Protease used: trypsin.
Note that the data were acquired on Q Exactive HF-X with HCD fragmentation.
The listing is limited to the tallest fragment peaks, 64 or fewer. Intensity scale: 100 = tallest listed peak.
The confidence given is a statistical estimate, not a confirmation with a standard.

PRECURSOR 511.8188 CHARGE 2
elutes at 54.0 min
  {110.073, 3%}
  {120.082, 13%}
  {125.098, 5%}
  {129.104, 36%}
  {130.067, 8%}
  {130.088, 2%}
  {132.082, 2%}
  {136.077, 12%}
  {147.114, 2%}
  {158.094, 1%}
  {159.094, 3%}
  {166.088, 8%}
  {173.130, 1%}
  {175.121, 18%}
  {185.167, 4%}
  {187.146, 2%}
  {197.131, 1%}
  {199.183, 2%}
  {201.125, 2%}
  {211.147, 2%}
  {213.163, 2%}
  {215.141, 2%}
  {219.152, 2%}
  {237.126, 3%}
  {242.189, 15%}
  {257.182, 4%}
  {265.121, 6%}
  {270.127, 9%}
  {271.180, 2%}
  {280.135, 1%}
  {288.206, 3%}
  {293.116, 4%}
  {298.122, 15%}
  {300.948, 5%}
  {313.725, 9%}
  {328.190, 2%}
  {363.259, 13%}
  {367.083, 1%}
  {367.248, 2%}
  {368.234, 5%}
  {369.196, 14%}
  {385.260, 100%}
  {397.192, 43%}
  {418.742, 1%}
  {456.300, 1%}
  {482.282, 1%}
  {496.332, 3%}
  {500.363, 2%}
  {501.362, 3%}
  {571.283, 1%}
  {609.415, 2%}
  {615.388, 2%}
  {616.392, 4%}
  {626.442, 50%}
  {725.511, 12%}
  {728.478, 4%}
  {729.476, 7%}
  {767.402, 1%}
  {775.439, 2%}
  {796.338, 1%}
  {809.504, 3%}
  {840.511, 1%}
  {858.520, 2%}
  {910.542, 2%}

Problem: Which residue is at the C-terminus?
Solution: R (arginine).

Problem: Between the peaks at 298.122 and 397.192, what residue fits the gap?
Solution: The spacing comes out at 99.070. That corresponds to valine (V), residue mass 99.068.

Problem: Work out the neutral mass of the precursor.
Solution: 1021.623 Da [(m/z − 1.00728) × 2].

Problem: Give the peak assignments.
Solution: y1 +R 175.121, y2 +L 288.206, y3 +P 385.260, y4^2+ +K 257.182, y5 +L 626.442, y5^2+ 313.725, y6 +V 725.511, y6^2+ 363.259, y7^2+ +W 456.300, b2 +[-17.0265]-QW 298.122, b3 +V 397.192, y1-NH3 158.094, y2-NH3 271.180, y3-H2O 367.248, y3-NH3 368.234, y4-NH3 496.332, y5-NH3 609.415, a2 270.127, a3 369.196, int(VL-CO) 185.167, int(PL) 211.147, int(VL) 213.163, int(LK) 242.189, immonium W 159.094

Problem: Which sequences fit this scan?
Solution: [-17.0265]-QWVLKPLR
Estimated confidence: 99%
Runners-up: n/a

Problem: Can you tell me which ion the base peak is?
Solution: The signal at m/z 385.260 corresponds to y3, namely the last 3 residues (PLR), charge 1+.

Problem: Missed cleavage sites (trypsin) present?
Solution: None present.

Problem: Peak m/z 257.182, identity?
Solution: Ion: y4^2+. m/z: 257.182. Corresponds to the last 4 residues (KPLR), charge 2+.